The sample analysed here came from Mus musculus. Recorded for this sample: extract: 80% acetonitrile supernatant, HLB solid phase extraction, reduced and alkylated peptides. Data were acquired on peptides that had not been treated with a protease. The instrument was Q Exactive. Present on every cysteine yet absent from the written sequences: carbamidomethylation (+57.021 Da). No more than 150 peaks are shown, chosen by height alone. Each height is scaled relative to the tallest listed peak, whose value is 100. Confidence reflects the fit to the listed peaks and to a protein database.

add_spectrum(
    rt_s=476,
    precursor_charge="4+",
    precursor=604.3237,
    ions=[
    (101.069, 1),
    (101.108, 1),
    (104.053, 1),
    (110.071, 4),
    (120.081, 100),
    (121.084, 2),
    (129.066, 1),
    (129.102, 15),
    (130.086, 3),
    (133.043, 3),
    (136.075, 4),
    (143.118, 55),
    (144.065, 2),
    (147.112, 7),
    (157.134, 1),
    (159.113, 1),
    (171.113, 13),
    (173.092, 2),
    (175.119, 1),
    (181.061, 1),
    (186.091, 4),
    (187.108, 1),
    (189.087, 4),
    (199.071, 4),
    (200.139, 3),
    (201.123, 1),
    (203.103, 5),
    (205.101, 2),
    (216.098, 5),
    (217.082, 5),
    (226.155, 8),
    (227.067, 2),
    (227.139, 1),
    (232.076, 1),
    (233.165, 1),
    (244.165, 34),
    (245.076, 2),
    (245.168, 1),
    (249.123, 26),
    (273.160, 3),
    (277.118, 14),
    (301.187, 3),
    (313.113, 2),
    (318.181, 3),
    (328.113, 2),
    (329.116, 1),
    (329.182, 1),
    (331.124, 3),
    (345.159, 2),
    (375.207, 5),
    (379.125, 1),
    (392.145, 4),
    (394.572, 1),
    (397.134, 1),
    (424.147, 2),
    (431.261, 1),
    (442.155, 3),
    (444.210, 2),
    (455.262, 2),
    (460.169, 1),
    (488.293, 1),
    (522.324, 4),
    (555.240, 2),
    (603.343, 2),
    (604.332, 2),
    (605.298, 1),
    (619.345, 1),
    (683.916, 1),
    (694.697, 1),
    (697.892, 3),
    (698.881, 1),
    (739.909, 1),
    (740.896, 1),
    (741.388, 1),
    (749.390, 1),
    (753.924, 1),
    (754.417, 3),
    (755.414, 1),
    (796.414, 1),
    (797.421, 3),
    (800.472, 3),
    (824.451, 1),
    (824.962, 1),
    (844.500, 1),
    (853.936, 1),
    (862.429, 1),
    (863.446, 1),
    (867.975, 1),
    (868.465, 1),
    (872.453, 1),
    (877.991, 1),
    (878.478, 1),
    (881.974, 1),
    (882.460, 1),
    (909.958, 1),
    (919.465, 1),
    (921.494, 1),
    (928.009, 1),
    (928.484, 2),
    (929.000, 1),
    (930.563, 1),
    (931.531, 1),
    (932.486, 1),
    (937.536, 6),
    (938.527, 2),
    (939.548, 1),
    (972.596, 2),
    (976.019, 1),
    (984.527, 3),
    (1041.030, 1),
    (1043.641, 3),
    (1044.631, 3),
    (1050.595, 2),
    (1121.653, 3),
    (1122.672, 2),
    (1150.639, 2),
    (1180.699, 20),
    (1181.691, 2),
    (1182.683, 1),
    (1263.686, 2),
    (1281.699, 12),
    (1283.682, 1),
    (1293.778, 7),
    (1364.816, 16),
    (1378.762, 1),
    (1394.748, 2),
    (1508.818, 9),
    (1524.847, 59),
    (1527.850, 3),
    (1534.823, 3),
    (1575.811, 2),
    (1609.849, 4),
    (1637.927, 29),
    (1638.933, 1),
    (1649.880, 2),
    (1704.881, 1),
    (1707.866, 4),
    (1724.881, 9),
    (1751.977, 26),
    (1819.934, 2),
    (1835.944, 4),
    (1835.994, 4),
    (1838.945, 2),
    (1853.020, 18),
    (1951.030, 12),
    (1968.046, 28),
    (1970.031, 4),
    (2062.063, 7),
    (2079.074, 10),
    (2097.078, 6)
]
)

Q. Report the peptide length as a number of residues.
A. It contains 21 residues.

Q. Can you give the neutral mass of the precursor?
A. Neutral mass: 2413.266 Da; formula: (m/z − 1.00728) × 4.

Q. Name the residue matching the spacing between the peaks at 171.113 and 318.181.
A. A residue mass of 147.068, that of phenylalanine (F), matches the observed gap of 147.068.

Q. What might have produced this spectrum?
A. GLFEDTNLCAIHAKRVTIMPK (prob. 99%)

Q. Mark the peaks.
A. immonium F at 120.081 | y(13) at 1524.847 | a(2) at 143.118 | y(2) at 244.165 | y(14) at 1637.927 | y(17) at 1968.046 | internal FE-CO at 249.123 | y(15) at 1751.977 | y(10) at 1180.699 | y(16) at 1853.020 | y(12) at 1364.816 | y(1)-H2O at 129.102 | internal FE at 277.118 | b(2) at 171.113 | y(17)-NH3 at 1951.030 | y(18)-H2O at 2079.074 | y(2)-H2O at 226.155 | y(1) at 147.112 | y(11) at 1293.778 | y(18) at 2097.078 | internal TN at 216.098 | y(3) at 375.207 | internal DT at 217.082 | internal FED at 392.145 | y(16)-NH3 at 1835.994 | y(9)++ at 522.324 | internal DT-H2O at 199.071 | immonium H at 110.071 | internal DT-CO at 189.087 | y(17)++ at 984.527 | internal DTN at 331.124 | y(9) at 1043.641 | b(3) at 318.181 | internal AK at 200.139 | immonium C(cam) at 133.043 | y(13)-NH3++ at 754.417 | y(1)-NH3 at 130.086 | internal ED at 245.076 | internal DTN-H2O at 313.113 | internal ED-H2O at 227.067 | internal DTNL at 444.210 | y(8) at 972.596 | immonium F isotope at 121.084 | internal LCA at 345.159 | internal CA at 232.076 | y(15)-NH3++ at 867.975 | immonium M at 104.053 | internal TNL at 329.182 | y(7) at 844.500 | y(2) isotope at 245.168 | immonium K at 101.108 | y(2)-NH3 at 227.139 | internal VT at 201.123 | y(4) at 488.293 | y(14) isotope at 1638.933 | internal EDTN at 460.169 | y(17)-NH3++ at 976.019 | y(13)-H2O++ at 753.924

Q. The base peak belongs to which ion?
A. m/z 120.081: immonium F, the immonium ion of phenylalanine.